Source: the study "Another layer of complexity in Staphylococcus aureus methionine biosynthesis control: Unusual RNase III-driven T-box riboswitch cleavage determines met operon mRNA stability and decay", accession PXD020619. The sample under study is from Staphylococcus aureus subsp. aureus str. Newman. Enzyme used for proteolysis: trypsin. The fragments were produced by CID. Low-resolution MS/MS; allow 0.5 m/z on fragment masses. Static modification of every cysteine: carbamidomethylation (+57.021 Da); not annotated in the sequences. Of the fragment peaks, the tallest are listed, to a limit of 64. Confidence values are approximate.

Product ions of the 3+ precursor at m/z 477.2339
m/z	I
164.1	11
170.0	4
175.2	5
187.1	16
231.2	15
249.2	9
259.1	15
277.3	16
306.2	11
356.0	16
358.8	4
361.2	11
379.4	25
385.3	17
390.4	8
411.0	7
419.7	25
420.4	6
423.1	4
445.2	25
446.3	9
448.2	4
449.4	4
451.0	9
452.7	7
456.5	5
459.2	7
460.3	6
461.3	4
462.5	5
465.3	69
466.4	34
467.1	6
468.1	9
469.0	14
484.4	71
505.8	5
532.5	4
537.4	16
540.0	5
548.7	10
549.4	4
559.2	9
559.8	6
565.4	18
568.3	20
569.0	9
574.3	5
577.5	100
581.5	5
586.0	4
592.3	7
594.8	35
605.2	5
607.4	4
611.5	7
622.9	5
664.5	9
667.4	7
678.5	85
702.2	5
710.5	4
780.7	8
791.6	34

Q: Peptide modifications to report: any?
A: Negative.

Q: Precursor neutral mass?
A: The neutral mass is 1428.680 Da, from (m/z − 1.00728) × 3.

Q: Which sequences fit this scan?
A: EFGEEQVHIWR (99%)

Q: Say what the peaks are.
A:
y1	175.2
a2	249.2
b2-H2O	259.1
b2	277.3
a3 or y4^2	306.2
y5^2	356.0
y2	361.2
y9^3	385.3
y6^2	419.7
b4-H2O	445.2
b4-H2O 13C	446.3
y7^2	484.4
y8^2	548.7
y9^2	577.5
b5	592.3
y4	611.5
y5	710.5

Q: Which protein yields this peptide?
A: 2,3-bisphosphoglycerate-dependent phosphoglycerate mutase (gpmA, A6QJQ5), residues 104 to 114.

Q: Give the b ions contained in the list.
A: b2 and b5.

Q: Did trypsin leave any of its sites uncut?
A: None present.